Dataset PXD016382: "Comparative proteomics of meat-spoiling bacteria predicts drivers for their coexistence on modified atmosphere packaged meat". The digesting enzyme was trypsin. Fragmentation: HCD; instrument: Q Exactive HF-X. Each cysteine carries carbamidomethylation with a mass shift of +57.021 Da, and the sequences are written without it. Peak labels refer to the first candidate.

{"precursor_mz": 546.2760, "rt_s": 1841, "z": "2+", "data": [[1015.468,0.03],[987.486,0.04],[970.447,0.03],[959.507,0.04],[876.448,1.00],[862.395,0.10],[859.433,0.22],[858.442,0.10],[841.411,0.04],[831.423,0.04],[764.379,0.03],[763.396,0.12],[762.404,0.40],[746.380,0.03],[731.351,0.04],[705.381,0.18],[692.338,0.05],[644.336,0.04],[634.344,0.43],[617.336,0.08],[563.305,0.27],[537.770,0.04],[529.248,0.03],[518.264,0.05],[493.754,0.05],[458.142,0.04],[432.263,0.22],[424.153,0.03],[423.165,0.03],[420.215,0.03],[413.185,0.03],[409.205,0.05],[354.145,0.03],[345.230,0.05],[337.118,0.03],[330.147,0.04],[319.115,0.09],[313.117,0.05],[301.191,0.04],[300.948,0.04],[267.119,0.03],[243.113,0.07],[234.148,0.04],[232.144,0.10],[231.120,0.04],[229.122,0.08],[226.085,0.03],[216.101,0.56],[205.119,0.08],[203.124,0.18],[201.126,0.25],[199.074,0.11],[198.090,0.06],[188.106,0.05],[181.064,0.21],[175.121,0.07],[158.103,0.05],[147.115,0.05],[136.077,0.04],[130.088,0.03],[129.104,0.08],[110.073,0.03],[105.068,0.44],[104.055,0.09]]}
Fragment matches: {"y1": 175.121, "y2": 232.144, "y3": 345.230, "y4": 432.263, "y5": 563.305, "y6": 634.344, "y7": 705.381, "y8": 762.404, "y9": 876.448, "b2": 216.101, "b3": 330.147, "b6": 529.248, "y9-H2O": 858.442, "y10-NH3": 987.486, "y10-H2O++": 493.754, "b2-H2O": 198.090, "b2-NH3": 199.074, "b3-NH3": 313.117, "a2": 188.106, "internal-SI": 201.126, "internal-QN": 243.113, "immonium M": 104.055}
Best match: SQNGAAMSIGR
ID confidence: 0.99
Calculated mass: 1090.5189 Da
Explained intensity: 60%
Cleavages seen: 9 of 10
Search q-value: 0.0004
Precursor neutral mass: 1090.537 Da
Residues the ladder does not order: S1-Q2